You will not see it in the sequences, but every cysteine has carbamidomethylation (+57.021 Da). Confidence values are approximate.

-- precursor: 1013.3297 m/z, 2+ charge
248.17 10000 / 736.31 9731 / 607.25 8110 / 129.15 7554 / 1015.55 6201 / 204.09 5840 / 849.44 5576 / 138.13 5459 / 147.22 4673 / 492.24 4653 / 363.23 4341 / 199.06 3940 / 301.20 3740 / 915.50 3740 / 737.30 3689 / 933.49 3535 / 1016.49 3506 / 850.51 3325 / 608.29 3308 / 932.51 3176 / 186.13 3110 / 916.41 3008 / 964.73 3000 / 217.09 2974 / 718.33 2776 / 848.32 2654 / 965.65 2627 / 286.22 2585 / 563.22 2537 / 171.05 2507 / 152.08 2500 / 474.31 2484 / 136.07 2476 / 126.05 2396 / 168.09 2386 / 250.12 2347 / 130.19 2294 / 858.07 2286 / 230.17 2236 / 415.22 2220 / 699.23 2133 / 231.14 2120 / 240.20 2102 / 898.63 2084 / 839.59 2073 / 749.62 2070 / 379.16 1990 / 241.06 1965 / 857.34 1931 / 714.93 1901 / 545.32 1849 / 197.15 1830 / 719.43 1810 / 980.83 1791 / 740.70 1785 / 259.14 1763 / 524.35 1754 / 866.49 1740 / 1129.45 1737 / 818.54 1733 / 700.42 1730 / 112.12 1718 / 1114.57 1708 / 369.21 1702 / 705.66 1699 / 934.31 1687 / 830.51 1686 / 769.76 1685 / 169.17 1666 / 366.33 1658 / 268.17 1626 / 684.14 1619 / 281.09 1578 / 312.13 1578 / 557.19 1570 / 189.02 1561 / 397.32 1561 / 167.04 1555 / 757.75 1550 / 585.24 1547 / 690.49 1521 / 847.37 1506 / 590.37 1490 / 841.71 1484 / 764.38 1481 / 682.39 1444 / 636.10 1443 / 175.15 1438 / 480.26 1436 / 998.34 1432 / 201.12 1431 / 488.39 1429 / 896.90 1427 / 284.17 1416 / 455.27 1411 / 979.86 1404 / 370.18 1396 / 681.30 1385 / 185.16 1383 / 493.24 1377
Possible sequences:
1. ESS[+79.9663]ES[+79.9663]T[+79.9663]NTTIEDEDTK - 0.15
2. ESS[+79.9663]ES[+79.9663]TNTT[+79.9663]IEDEDTK - 0.15
3. ESS[+79.9663]ESTNT[+79.9663]T[+79.9663]IEDEDTK - 0.10
4. ESS[+79.9663]ES[+79.9663]TNT[+79.9663]TIEDEDTK - 0.10
Measured neutral mass: 2024.645 Da
Explained peaks (best match):
y1 +K 147.22
y2 +T 248.17
y3 +D 363.23
y4 +E 492.24
y5 +D 607.25
y6 +E 736.31
y7 +I 849.44
b2 +ES 217.09
y1-18 129.15
y2-18 230.17
y6-18 718.33
b2-18 199.06
b4-98 415.22
a2 189.02
p-98^2+ 964.73
y4 isotope 493.24
y5 isotope 608.29
y6 isotope 737.30
y7 isotope 850.51

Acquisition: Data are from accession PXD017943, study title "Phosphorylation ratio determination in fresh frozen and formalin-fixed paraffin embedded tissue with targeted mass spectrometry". Sample origin: Homo sapiens. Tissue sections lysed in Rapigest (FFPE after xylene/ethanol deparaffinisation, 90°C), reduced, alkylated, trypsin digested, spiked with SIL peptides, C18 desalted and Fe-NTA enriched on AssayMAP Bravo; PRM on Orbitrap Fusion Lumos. Experimental condition: material: fresh frozen brain tissue; clinical group: normal brain. These spectra were measured on Orbitrap Fusion Lumos. Fragment masses are of low resolution, good to about 0.5 m/z.